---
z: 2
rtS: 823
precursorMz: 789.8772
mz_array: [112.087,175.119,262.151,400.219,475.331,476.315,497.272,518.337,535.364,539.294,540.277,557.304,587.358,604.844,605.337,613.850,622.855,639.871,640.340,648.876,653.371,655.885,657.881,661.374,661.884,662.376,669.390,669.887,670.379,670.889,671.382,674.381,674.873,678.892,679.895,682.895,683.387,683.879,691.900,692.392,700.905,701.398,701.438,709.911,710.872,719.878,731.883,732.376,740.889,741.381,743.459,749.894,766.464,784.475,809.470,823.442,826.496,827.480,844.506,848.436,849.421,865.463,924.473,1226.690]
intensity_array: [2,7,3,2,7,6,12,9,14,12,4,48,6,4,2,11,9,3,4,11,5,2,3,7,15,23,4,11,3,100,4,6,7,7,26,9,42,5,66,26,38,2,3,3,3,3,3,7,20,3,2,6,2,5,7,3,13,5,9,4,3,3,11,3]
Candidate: (+304.21)-GRS(+79.97)RT(+79.97)PPTSR
ID confidence: firm
Formula: C52[13C]7H106N20[15N]2O24P2
Calculated monoisotopic mass: 1577.7401 Da
Precursor mass error: -0.2 ppm
Matched intensity: 19%
Bonds covered: 4 of 9
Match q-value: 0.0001
Protein's organism: Homo sapiens
Neutral mass: 1577.740 Da
Stretches of unproven order: G1-R2, S3-T5, P6-T8
Labelled peaks: 112.087 immonium R-NH3; 175.119 y1; 262.151 y2; 518.337 b2; 539.294 y5-H2O; 540.277 y5-NH3; 557.304 y5; 587.358 b3-H3PO4; 640.340 y6-H3PO4; 740.889 precursor-H3PO4++; 743.459 b4-H3PO4; 823.442 b4-H2O; 924.473 b5-H3PO4

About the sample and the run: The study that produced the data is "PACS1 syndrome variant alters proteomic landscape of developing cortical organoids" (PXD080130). The analysed material came from Homo sapiens. Sample conditions: material: cortical organoids. For digestion, trypsin was used. Instrument = Orbitrap Fusion Lumos; fragmentation = HCD.